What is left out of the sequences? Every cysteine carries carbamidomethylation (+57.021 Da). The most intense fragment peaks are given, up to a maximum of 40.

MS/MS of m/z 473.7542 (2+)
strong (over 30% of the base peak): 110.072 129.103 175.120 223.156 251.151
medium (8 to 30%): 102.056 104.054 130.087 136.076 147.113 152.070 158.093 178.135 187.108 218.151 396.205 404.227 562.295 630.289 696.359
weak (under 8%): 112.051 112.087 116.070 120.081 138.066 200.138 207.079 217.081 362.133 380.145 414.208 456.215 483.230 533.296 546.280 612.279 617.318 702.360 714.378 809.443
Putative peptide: HLYSEVAK, 99%
Mods: none
Chemical formula: C43H67N11O13
Calculated monoisotopic mass: 945.4920 Da
Explained intensity: 69%
Bonds covered: 6 of 7
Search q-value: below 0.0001
Species: Neurospora crassa
Residues whose order the peaks leave open: S4-E5
Fragment annotation:
y1 147.113
y2 218.151
y5 533.296
y6 696.359
y7 809.443
b2 251.151
b5 630.289
y1-H2O 129.103
y1-NH3 130.087
y2-H2O 200.138
b3-H2O 396.205
b4-H2O 483.230
b5-H2O 612.279
a2 223.156
int(SE) 217.081
int(YSE-H2O) 362.133
int(YSE) 380.145
imm(E) 102.056
imm(H) 110.072
imm(Y) 136.076

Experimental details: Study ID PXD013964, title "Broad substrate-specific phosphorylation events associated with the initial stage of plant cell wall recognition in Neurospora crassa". Organism: Neurospora crassa. Conditions of this sample: strain: FGSC 2489; genotype: wild type; medium: Vogel's salts, pre-grown on 2% sucrose; treatment: D-xylose; dose: 2 mM; time: 2 minute. Proteolysis was carried out with trypsin. Data were collected on Q Exactive.